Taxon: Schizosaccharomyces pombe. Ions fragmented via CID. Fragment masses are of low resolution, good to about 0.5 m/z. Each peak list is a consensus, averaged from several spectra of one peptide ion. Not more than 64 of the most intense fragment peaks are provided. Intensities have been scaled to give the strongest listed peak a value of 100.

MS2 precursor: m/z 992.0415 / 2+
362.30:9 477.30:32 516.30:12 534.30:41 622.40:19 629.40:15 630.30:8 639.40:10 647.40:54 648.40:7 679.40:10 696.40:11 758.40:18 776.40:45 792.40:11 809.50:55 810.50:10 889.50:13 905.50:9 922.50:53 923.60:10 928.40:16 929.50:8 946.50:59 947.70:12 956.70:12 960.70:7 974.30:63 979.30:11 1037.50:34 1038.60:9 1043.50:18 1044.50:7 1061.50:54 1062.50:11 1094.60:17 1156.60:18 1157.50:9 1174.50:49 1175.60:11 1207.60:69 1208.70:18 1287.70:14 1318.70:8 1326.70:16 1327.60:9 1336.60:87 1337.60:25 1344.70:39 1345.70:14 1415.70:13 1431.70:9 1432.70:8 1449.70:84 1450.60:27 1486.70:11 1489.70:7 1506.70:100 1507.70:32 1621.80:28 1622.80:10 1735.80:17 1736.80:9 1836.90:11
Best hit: NIVAVAAGIIDGLELGDNTK
ID confidence: 0.99
Could also be: none
Mods: none
Formula: C86H147N23O30
Explained intensity: 92%
Cleavages seen: 15 of 19
Protein match: Glycerol-3-phosphate dehydrogenase [NAD(+)] 2 (gpd2, Q09845)
Residues: 237-256
Organism: Schizosaccharomyces pombe
Order not fixed by the main ion series: N1-V5
Assigned peaks:
m/z 362.30: y3
m/z 477.30: y4
m/z 516.30: y5-18
m/z 534.30: y5
m/z 622.40: b7-17
m/z 629.40: y6-18
m/z 639.40: b7
m/z 647.40: y6
m/z 648.40: y6 13C
m/z 679.40: b8-17
m/z 696.40: b8
m/z 758.40: y7-18
m/z 776.40: y7
m/z 792.40: b9-17
m/z 809.50: b9
m/z 810.50: b9 13C
m/z 889.50: y8
m/z 905.50: b10-17
m/z 922.50: b10
m/z 923.60: b10 13C
m/z 928.40: y9-18
m/z 929.50: y9-18 13C
m/z 946.50: y9
m/z 1037.50: b11
m/z 1038.60: b11 13C
m/z 1043.50: y10-18
m/z 1061.50: y10
m/z 1062.50: y10 13C
m/z 1094.60: b12
m/z 1156.60: y11-18
m/z 1157.50: y11-18 13C
m/z 1174.50: y11
m/z 1175.60: y11 13C
m/z 1207.60: b13
m/z 1208.70: b13 13C
m/z 1287.70: y12
m/z 1318.70: b14-18
m/z 1326.70: y13-18
m/z 1327.60: y13-18 13C
m/z 1336.60: b14
m/z 1337.60: b14 13C
m/z 1344.70: y13
m/z 1345.70: y13 13C
m/z 1415.70: y14
m/z 1431.70: b15-18
m/z 1449.70: b15
m/z 1450.60: b15 13C
m/z 1486.70: y15
m/z 1489.70: b16-17
m/z 1506.70: b16
m/z 1507.70: b16 13C
m/z 1621.80: b17
m/z 1622.80: b17 13C
m/z 1735.80: b18
m/z 1736.80: b18 13C
m/z 1836.90: b19